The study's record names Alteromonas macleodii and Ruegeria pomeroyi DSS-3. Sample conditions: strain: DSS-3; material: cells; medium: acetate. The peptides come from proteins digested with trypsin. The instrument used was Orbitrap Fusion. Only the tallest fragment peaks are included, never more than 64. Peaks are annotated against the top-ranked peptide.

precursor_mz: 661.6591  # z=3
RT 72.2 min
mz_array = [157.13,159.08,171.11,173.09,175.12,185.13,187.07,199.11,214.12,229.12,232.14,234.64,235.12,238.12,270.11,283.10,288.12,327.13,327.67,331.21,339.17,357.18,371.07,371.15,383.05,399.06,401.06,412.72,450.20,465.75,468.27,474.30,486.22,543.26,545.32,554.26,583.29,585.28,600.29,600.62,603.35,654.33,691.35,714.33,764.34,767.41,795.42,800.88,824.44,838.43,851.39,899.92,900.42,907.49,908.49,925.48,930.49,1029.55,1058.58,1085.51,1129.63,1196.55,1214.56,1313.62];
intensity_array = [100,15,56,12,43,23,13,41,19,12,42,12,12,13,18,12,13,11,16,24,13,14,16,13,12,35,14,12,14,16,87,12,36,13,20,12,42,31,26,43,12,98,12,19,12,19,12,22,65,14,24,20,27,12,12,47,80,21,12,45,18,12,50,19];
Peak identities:
157.13 → a2
159.08 → int(TG)
171.11 → int(GI)
175.12 → y1
185.13 → b2
187.07 → int(AD)
199.11 → int(PT)
229.12 → int(EV)
232.14 → y2
234.64 → y4++
270.11 → int(GTE-H2O)
288.12 → int(GTE)
327.67 → y6++
331.21 → y3
357.18 → int(PTGT)
412.72 → y8++
468.27 → y4
486.22 → int(PTGTE)
543.26 → y10++
583.29 → y5
585.28 → int(PTGTEV)
600.29 → y17+++
600.62 → y17+++ isotope
654.33 → y6
767.41 → y7
800.88 → y15++
824.44 → y8
851.39 → y16++
899.92 → y17++
900.42 → y17++ isotope
925.48 → y9
1085.51 → y10
1196.55 → y11-H2O
1214.56 → y11
1313.62 → y12
Best hit: AIPTGTEVEC(cam)TGIADHVGR (high)
Modified residues: carbamidomethylation on C10
Calculated monoisotopic mass: 1981.9527 Da
Precursor error: +1.4 ppm
Explained intensity: 71%
Bond coverage: 15 of 18
Taxon: Ruegeria pomeroyi
Neutral mass: 1981.955 Da